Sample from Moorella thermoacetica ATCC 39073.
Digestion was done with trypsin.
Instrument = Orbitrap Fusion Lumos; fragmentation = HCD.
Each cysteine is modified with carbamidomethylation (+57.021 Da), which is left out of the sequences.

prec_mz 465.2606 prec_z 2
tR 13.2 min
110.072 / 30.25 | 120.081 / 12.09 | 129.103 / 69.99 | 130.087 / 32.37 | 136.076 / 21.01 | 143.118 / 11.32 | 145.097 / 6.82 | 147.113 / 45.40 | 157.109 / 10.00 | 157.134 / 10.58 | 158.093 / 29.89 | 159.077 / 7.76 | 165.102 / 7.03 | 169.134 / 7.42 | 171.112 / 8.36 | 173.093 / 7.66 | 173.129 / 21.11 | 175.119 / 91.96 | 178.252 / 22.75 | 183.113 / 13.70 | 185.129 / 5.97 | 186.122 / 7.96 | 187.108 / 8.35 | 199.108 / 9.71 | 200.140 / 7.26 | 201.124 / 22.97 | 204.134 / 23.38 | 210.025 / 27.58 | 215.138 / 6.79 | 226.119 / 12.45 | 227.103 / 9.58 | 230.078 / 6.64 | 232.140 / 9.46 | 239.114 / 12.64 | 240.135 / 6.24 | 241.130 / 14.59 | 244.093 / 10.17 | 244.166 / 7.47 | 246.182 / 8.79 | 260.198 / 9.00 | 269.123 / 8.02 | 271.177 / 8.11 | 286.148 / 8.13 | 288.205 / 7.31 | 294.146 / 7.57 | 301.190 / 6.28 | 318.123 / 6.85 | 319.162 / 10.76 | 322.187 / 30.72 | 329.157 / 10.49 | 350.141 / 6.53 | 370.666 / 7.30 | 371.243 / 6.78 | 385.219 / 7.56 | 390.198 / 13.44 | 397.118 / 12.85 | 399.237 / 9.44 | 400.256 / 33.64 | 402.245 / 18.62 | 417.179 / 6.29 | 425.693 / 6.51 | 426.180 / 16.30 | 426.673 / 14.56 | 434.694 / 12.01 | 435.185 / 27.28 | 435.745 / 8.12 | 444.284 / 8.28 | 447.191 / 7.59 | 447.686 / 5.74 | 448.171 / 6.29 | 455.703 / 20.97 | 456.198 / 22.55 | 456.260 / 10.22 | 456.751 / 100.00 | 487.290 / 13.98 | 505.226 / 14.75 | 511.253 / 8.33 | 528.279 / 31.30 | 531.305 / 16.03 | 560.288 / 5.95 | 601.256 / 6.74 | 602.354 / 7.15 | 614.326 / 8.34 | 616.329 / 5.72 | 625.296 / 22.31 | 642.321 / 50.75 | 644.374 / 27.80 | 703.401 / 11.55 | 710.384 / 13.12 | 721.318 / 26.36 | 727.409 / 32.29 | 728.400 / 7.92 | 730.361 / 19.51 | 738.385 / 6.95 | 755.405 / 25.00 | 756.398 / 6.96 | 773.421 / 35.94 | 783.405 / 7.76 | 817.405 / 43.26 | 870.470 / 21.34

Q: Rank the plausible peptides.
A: REIENLR
Reliability: 99%

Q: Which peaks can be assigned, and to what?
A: y1-H2O 157.109, y1-NH3 158.093, y1 175.119, b2-NH3 269.123, y2-NH3 271.177, b2 286.148, y2 288.205, a3 371.243, y3-NH3 385.219, b3 399.237, y3 402.245, precursor-H2O²⁺ 456.260, precursor-NH3²⁺ 456.751, b4-NH3 511.253, b4 528.279, a5 614.326, b5-NH3 625.296, b5 642.321, y5 644.374, a6 727.409, b6-NH3 738.385, b6 755.405, y6-NH3 756.398, y6 773.421
Probable co-eluting peptide: ISNESPVGK (2+, m/z 465.75): y1 147.113, b2 201.124, y2 204.134, y4 400.256, y5 487.290, y6 616.329, y8 817.405